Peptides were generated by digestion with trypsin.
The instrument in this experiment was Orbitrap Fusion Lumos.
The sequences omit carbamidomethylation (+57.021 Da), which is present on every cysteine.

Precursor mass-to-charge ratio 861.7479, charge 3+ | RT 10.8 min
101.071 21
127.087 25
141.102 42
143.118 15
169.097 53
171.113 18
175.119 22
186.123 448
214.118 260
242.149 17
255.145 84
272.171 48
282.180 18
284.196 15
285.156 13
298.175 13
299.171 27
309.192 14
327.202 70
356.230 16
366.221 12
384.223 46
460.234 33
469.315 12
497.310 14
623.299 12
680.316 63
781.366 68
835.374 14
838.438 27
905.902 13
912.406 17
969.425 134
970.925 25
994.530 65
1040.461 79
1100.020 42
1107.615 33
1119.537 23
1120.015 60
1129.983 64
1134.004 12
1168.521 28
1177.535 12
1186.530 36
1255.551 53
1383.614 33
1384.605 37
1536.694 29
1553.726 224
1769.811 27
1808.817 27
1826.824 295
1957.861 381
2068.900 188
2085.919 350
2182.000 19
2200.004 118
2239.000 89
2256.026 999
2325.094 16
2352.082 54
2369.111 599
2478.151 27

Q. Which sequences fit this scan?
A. NVIGLQM[Oxidation]GTNRGASQAGMTGYGMPR
Match probability: 0.99

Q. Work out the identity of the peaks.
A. 101.071: imm Q, 175.119: y1, 186.123: a2, 214.118: b2, 255.145: y2-NH3, 272.171: y2, 284.196: int. IGL, 299.171: int. GLQ, 309.192: b3-H2O, 327.202: b3, 356.230: a4, 384.223: b4, 460.234: y4, 469.315: a5, 497.310: b5, 623.299: y5, 680.316: y6, 781.366: y7, 912.406: y8, 969.425: y9, 970.925: y19-H2O++, 1040.461: y10, 1120.015: y22-H2O++, 1168.521: y11, 1255.551: y12, 1383.614: y14, 1384.605: y14 13C, 2068.900: y20-H2O, 2182.000: y21-H2O, 2200.004: y21, 2239.000: y22-H2O, 2352.082: y23-H2O

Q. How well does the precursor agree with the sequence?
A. Theoretical m/z = 861.7457, thus error = +2.6 ppm.